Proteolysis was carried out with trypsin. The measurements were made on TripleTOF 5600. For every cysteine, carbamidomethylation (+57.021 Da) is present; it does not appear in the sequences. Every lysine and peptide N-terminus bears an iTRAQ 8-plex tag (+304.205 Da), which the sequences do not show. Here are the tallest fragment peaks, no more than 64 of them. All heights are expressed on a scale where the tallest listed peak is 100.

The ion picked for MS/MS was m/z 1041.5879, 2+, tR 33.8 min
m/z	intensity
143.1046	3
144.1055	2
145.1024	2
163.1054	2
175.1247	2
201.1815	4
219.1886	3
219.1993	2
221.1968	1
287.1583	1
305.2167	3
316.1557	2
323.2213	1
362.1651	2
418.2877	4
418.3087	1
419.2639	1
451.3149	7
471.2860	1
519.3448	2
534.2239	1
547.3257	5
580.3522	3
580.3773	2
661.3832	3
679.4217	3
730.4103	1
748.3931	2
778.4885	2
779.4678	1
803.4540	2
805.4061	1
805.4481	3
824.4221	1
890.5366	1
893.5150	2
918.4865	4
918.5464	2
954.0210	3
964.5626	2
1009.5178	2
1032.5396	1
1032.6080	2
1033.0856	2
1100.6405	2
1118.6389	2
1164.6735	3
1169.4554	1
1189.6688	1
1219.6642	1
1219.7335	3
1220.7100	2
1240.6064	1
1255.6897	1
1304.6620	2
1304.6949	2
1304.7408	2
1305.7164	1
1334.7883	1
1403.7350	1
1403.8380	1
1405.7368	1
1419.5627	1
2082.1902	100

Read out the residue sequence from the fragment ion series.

With a charge of 2+, the precursor at m/z 1041.5879 amounts to 2081.161 Da as a neutral molecule.

Start at 19.018 (water plus a proton) and follow the y series from the C-terminus:
y1 451.3149: +432.2971 = K(+304.21)
y2 580.3522: +129.0373 = E
y3 679.4217: +99.0695 = V
y4 778.4885: +99.0668 = V
y5 893.5150: +115.0265 = D
y6 964.5626: +71.0476 = A
y8 1164.6735: +200.1109 = a gap that may be L/I + S, or T + V (this step gives no order)
y10 1334.7883: +170.1148 = a gap that may be A + V, or G + L/I (this step gives no order)
Last y ion to whole peptide (MH+): 747.38 = a gap that this step does not resolve

b series | from N-terminus | start H+ (1.007):
b1 418.2877: +417.2804 = L/I with the terminal +304.21
b2 547.3257: +129.0380 = E
b3 661.3832: +114.0575 = N
b5 805.4481: +144.0649 = a gap that may be G + S (this step gives no order)
b6 918.5464: +113.0983 = L/I

Joining the ladders at b 661.3832 and y 1334.7883: 87.00 = S
Joining the ladders at b 805.4481 and y 1334.7883: 57.06 = G

Combined: LENSGL[200.1109]ADVVEK. These steps give only the mass of each gap. I and L are not distinguished.

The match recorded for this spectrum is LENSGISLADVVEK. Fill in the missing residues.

200.1109 = SL (calculated 200.116)
Calculated mass 2081.183 Da; observed 2081.161 Da.

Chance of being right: 0.99
Interpreted peaks: 2082.1902 prec | 451.3149 y1 | 547.3257 b2 | 418.2877 b1 | 805.4481 b5 | 661.3832 b3 | 580.3522 y2 | 1164.6735 y8 | 679.4217 y3 | 893.5150 y5 | 1032.6080 prec-H2O 2+ | 1304.6949 b10 | 918.5464 b6 | 1118.6389 b8 | 519.3448 a2 | 964.5626 y6 | 1033.0856 prec-NH3 2+ | 1100.6405 b8-H2O | 778.4885 y4 | 748.3931 b4 | 1189.6688 b9 | 1403.8380 y11-H2O | 1305.7164 b10 M+1 | 1403.7350 b11 | 1334.7883 y10 | 824.4221 y13-NH3 2+ | 730.4103 b4-H2O